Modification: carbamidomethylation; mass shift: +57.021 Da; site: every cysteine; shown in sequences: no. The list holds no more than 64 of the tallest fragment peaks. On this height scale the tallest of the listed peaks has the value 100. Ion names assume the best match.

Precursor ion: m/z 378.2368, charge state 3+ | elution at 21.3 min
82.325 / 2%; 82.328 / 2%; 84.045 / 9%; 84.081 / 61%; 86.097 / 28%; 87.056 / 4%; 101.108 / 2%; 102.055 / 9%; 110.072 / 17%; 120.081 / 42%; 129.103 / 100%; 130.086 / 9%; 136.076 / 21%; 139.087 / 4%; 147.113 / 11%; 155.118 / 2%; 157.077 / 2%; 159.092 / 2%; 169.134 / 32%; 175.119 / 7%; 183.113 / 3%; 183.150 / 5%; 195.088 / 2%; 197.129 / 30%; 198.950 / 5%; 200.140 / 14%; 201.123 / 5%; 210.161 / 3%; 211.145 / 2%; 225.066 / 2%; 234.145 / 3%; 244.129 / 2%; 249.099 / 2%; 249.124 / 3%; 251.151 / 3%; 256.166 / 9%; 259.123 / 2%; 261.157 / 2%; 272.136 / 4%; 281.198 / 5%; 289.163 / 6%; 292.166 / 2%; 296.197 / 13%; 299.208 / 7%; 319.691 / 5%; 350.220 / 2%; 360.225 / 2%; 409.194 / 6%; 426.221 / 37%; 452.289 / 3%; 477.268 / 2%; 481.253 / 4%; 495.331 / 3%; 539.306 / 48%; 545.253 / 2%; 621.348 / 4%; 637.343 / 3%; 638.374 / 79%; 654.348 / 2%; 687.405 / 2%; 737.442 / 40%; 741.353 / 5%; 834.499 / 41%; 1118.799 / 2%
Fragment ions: 175.119 y1, 289.163 y2, 426.221 y3, 539.306 y4, 638.374 y5, 319.691 y5++, 737.442 y6, 834.499 y7, 200.140 b2, 299.208 b3, 495.331 b5, 272.136 y2-NH3, 409.194 y3-NH3, 621.348 y5-NH3, 183.113 b2-NH3, 281.198 b3-H2O, 169.134 VP-CO internal, 197.129 VP internal, 251.151 IH internal, 296.197 VPV internal, 350.220 VIH internal, 84.081 immonium K-NH3, 86.097 immonium L/I, 87.056 immonium N, 101.108 immonium K, 110.072 immonium H
Proposed peptide: AKVPVVIHNR
Match confidence: 99%
Modifications: none; Formula: C51H89N17O12; Calculated mass: 1131.6877 Da; Backbone bonds with an ion: 8 of 9; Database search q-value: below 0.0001; Neutral mass: 1131.689 Da

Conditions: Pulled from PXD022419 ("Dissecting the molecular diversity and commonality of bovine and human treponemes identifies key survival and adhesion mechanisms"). The peptides come from proteins digested with trypsin. Spectra were acquired on Q Exactive.